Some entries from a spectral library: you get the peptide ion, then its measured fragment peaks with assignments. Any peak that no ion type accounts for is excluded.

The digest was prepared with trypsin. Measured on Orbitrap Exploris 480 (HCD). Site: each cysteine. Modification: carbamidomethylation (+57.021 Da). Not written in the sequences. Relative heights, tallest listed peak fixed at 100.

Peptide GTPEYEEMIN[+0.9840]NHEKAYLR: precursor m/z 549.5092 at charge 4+
102.055 25 imm E
104.053 37 imm M
110.072 11 imm H
131.082 33 a2
136.076 16 imm Y
159.077 24 b2
175.119 15 y1
199.108 15 internal TP
227.103 27 internal PE
293.114 6 internal EY
390.170 10 internal PEY
420.224 7 y10^3
422.155 6 internal EYE
458.754 11 y7^2
515.775 26 y8^2
522.308 7 y4
564.287 6 y9-H2O^2
564.777 15 y9-NH3^2
573.288 100 y9^2
621.325 9 y10-NH3^2
629.832 60 y10^2
648.251 27 internal PEYEE
650.401 9 y5
679.652 25 y16^3
695.353 21 y11^2
759.873 12 y12^2
779.450 8 y6
788.312 5 b7-H2O
824.398 6 y13^2
905.926 20 y14^2
970.446 6 y15^2
1145.574 10 y9
Match probability: 0.95

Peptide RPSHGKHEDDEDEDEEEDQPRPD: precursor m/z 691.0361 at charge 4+
101.071 12 imm Q
102.055 72 imm E
231.098 31 y2
244.091 12 internal DQ
254.163 18 b2
484.251 100 y4
549.892 15 b14^3
636.263 15 b11-NH3^2
644.789 12 b11^2
702.306 19 b12^2
727.337 35 y6
766.826 31 b13^2
824.339 36 b14^2
856.386 22 y7
888.862 28 b15^2
953.385 41 b16^2
985.420 17 y8
1017.890 11 b17^2
1075.415 15 b18^2
Match probability: 0.99